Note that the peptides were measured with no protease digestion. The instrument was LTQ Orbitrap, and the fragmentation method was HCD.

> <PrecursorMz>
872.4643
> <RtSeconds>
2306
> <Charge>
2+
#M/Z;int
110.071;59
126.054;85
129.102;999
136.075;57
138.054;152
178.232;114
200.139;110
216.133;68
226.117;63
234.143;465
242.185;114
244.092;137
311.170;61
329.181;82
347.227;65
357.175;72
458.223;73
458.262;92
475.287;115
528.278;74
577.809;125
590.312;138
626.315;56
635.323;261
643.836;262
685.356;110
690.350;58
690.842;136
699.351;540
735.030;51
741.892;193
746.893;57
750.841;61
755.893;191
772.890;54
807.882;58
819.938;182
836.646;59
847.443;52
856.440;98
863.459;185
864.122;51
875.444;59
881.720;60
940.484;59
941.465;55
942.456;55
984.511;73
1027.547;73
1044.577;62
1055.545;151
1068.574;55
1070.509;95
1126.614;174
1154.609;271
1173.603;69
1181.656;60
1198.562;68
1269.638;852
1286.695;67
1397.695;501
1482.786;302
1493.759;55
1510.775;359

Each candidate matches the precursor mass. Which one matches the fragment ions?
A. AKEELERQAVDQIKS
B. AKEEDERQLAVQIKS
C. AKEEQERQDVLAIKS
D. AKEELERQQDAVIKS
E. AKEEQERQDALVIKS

Which one? A, AKEELERQAVDQIKS.

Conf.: very likely
Annotation: b2 (200.139), y2-H2O (216.133), y2 (234.143), internal-IK (242.185), internal-DQ (244.092), b3-H2O (311.170), b3 (329.181), y3 (347.227), internal-DQI (357.175), b4 (458.223), y4-NH3 (458.262), y4 (475.287), b9++ (528.278), b10++ (577.809), y5 (590.312), b11-H2O++ (626.315), b11++ (635.323), b12-H2O++ (690.350), b12-NH3++ (690.842), b12++ (699.351), b13-H2O++ (746.893), b13++ (755.893), y13++ (772.890), b14++ (819.938), b7 (856.440), precursor-H2O++ (863.459), b8 (984.511), y9-NH3 (1027.547), y9 (1044.577), b9 (1055.545), a10 (1126.614), b10 (1154.609), b11 (1269.638), y11 (1286.695), b12 (1397.695), a13 (1482.786), b13-NH3 (1493.759), b13 (1510.775)